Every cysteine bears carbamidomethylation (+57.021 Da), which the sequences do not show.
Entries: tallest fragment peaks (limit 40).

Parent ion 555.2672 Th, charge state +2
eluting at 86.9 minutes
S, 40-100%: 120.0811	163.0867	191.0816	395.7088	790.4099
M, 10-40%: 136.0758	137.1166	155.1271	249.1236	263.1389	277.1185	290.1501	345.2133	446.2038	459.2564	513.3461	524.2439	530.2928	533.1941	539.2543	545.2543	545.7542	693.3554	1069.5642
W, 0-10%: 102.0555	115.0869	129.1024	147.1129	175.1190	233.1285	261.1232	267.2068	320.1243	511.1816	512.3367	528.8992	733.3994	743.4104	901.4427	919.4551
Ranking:
  [Carbamyl]-FEPYANPTK, 0.99
Precursor error: +0.8 ppm
Share of listed intensity explained: 69%
Cleavages seen: 7 of 8
Taxon: Homo sapiens
Neutral mass: 1108.520 Da
Stretches of unproven order: P7-T8
Interpreted peaks: 102.0555 (imm. E), 120.0811 (imm. F), 129.1024 (y1-18), 136.0758 (imm. Y), 147.1129 (y1), 163.0867 (a1), 191.0816 (b1), 233.1285 (int. PY-28), 261.1232 (int. PY), 320.1243 (b2), 345.2133 (y3), 395.7088 (y7^2), 446.2038 (int. PYAN), 459.2564 (y4), 530.2928 (y5), 693.3554 (y6), 790.4099 (y7), 901.4427 (y8-18), 919.4551 (y8)

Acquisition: The sample material stems from Homo sapiens. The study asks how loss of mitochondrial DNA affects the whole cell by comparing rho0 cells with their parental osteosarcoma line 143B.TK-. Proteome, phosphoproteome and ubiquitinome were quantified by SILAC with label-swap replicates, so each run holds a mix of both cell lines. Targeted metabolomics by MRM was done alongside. Proteins were digested with trypsin. Precursor fragmentation: HCD.